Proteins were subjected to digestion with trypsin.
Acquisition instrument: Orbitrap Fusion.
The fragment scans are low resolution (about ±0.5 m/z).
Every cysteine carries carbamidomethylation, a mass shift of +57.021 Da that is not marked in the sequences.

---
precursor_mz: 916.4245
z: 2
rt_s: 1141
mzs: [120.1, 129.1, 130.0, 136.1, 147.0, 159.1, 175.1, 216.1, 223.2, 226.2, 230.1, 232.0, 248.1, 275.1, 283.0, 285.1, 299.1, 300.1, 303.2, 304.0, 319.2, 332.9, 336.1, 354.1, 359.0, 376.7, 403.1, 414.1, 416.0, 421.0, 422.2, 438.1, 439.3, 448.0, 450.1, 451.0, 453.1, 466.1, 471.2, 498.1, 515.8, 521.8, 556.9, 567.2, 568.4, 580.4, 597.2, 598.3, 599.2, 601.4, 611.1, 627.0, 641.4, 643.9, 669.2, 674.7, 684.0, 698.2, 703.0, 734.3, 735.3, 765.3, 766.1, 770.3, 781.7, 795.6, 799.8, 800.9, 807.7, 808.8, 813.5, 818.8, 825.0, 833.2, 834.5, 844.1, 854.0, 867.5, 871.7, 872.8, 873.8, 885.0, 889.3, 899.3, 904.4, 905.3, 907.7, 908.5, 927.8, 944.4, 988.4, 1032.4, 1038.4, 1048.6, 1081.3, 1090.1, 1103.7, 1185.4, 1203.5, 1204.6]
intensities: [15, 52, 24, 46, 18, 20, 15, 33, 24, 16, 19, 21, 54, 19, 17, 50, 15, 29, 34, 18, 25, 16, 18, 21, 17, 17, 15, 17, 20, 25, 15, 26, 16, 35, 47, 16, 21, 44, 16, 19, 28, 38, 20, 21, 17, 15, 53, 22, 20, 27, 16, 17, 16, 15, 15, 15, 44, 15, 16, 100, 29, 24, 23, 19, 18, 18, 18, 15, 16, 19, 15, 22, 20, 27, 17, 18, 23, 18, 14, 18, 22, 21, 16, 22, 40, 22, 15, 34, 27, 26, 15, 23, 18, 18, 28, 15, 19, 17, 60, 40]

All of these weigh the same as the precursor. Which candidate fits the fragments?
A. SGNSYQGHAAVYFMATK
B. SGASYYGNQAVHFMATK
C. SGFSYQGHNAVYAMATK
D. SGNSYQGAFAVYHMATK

B, i.e. SGASYYGNQAVHFMATK.

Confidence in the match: 0.99
Peak labels:
- y1, 147.0
- y2, 248.1
- y3, 319.2
- y4, 450.1
- y5, 597.2
- y6, 734.3
- y8, 904.4
- y9, 1032.4
- y11, 1203.5
- y12++, 684.0
- y13++, 765.3
- y14++, 808.8
- y16++, 872.8
- b3, 216.1
- b4, 303.2
- b5, 466.1
- y1-H2O, 129.1
- y2-H2O, 230.1
- b4-H2O, 285.1
- b5-H2O, 448.0
- b6-H2O, 611.1
- a4, 275.1
- F immonium, 120.1
- Y immonium, 136.1
- y4 iso1, 451.0
- y5 iso1, 598.3
- y6 iso1, 735.3
- y8 iso1, 905.3
- y11 iso1, 1204.6